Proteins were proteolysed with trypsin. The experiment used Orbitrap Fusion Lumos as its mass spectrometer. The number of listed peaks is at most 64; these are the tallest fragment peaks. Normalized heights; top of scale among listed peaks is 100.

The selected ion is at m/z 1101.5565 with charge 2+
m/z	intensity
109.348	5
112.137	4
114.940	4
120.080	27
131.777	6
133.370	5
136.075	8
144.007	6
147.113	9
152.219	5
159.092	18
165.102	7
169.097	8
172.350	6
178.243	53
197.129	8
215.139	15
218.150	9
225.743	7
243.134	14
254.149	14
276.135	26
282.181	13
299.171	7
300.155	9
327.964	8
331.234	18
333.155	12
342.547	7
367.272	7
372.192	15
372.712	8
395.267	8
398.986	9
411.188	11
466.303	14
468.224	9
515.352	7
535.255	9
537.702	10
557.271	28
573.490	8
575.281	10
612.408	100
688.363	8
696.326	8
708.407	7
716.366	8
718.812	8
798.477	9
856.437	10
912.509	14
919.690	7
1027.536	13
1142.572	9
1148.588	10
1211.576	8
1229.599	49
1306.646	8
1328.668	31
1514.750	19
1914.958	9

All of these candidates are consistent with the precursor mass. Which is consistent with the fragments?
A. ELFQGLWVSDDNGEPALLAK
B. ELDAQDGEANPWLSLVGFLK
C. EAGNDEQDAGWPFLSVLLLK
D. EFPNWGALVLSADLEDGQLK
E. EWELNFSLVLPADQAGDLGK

Candidate A. Matches (b and y ions) = 15 for A, 2 for B, 1 for C, 1 for D and 4 for E.

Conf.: 99%
Peak annotations: y1 147.113, y2 218.150, y3 331.234, y5 515.352, y6 612.408, y8 798.477, y9 912.509, y10 1027.536, y11 1142.572, y12 1229.599, y13 1328.668, y14 1514.750, b2 243.134, b5 575.281, b6 688.363, y12-H2O 1211.576, b3-H2O 372.192, b5-H2O 557.271, b7-H2O 856.437, a2 215.139, internal PA 169.097, internal FQ 276.135, internal PAL 282.181, internal QGL 299.171, internal FQG 333.155, internal PALL 395.267, internal PALLA 466.303, Imm-F 120.080, Imm-W 159.092